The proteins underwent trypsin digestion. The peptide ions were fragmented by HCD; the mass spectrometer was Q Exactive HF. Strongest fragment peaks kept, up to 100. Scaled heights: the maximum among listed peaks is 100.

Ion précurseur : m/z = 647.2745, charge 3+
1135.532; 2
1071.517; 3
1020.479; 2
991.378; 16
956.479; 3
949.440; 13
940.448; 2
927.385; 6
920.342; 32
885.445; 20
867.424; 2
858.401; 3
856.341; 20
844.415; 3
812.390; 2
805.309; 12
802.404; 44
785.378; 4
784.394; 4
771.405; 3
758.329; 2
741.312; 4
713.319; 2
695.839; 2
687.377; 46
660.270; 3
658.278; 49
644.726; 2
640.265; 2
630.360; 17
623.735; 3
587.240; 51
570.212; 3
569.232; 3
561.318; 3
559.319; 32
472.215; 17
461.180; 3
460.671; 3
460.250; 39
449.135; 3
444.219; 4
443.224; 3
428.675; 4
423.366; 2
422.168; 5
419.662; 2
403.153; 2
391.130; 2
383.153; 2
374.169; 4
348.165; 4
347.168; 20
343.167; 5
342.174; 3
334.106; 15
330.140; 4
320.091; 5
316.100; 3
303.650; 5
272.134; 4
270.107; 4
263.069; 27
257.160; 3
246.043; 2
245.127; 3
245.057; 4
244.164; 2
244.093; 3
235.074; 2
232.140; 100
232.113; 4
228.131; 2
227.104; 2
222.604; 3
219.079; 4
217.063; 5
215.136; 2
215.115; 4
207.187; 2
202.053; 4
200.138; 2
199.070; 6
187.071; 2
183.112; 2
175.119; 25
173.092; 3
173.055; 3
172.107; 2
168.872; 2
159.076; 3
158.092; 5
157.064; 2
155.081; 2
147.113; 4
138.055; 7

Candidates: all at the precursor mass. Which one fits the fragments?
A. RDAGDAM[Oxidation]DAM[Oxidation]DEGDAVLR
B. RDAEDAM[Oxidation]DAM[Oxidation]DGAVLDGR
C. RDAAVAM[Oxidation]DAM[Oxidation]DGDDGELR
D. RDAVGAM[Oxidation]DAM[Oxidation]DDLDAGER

Answer: B (RDAEDAM[Oxidation]DAM[Oxidation]DGAVLDGR).

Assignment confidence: high
Ion assignments:
232.140: y2
587.240: b5
658.278: b6
687.377: y7
802.404: y8
460.250: y4
920.342: b8
559.319: y5
263.069: int(M[Oxidation]D)
175.119: y1
856.341: b8-64
347.168: y3
885.445: y9-64
472.215: b4
630.360: y6
991.378: b9
334.106: int(DAM[Oxidation])
949.440: y9
805.309: b7
320.091: int(M[Oxidation]DG)
158.092: y1-17
343.167: b3
741.312: b7-64
330.140: y3-17
784.394: y8-18
272.134: b2
215.115: y2-17
785.378: y8-17
219.079: int(AM[Oxidation])
444.219: a4
244.093: int(DGA)
173.055: int(DG)
449.135: int(DAM[Oxidation]D)
956.479: y10-64
443.224: y4-17
460.671: b8(2+)
569.232: b5-18
159.076: int(DA-28)
570.212: b5-17
640.265: b6-18
187.071: int(DA)
391.130: int(AM[Oxidation]DG)
235.074: int(M[Oxidation]D-28)
1020.479: y10